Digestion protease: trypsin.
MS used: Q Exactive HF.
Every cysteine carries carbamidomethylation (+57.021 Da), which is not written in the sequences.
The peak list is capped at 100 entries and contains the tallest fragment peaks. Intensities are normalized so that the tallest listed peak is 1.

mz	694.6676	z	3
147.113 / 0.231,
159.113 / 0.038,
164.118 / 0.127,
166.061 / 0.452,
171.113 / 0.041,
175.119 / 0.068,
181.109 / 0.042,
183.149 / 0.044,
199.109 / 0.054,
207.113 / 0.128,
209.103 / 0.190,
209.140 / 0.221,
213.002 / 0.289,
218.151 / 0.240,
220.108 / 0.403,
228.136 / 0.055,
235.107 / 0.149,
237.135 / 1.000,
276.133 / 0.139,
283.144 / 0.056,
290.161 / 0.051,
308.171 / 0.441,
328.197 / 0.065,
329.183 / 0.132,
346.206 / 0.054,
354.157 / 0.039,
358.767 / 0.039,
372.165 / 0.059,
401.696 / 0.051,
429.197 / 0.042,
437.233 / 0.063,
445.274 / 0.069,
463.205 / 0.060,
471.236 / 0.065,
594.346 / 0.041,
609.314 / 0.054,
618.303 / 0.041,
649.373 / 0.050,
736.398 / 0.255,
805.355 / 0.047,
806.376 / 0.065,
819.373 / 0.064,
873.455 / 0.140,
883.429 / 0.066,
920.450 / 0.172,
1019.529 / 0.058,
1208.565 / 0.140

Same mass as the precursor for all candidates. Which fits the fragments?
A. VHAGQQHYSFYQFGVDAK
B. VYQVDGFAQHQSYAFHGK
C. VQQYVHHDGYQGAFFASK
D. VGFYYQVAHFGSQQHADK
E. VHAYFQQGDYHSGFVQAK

E fits best.

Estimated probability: 99%
Fragment ions:
y(1)	147.113
y(2)	218.151
y(3)	346.206
y(4)	445.274
y(6)	649.373
y(7)	736.398
y(8)	873.455
y(8)++	437.233
y(11)	1208.565
y(14)++	806.376
b(2)	237.135
b(3)	308.171
b(4)	471.236
b(5)	618.303
b(14)++	819.373
y(3)-H2O	328.197
y(3)-NH3	329.183
b(3)-H2O	290.161
b(7)-NH3++	429.197
a(2)	209.140
internal-HA-CO	181.109
internal-AY-CO	207.113
internal-HA	209.103
internal-VQ	228.136
internal-AY	235.107
internal-FQ	276.133
internal-HAY	372.165